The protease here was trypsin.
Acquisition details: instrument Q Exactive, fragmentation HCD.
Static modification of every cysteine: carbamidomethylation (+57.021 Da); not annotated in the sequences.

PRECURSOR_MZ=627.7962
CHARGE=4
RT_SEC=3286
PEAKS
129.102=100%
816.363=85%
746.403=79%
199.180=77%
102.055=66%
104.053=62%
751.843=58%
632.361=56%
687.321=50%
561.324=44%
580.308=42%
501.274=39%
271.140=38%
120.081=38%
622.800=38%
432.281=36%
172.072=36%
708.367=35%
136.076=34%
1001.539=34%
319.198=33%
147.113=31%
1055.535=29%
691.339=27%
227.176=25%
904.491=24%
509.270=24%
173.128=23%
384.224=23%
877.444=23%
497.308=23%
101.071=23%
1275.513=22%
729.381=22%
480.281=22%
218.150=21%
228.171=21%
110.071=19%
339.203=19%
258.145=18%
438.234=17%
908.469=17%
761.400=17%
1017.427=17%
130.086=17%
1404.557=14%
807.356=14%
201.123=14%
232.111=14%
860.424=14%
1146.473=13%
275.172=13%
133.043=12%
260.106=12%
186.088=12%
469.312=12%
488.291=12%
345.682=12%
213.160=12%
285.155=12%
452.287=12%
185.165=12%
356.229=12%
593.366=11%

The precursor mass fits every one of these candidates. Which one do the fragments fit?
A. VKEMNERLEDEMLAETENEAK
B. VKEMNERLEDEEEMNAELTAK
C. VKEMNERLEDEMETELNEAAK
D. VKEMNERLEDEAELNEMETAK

B.

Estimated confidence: 99%
Assignments: 102.055 imm E; 104.053 imm M; 129.102 y1-H2O; 130.086 y1-NH3; 147.113 y1; 186.088 internal NA; 201.123 y2-NH3; 218.150 y2; 228.171 b2; 258.145 internal KE; 319.198 y3; 339.203 b3-H2O; 432.281 y4; 561.324 y5; 622.800 b10^2; 632.361 y6; 687.321 b11^2; 729.381 y7-NH3; 746.403 y7; 751.843 b12^2; 807.356 b13-H2O^2; 816.363 b13^2; 860.424 y8-NH3; 877.444 y8
Apparently also in the isolation window: LLGNVLVCVLAHHFGKEFTPPVQAAYQK (5+), giving 227.176 b2; 275.172 y2; 438.234 y3; 497.308 b5; 509.270 y4; 580.308 y5; 708.367 y6; 904.491 y8; 1001.539 y9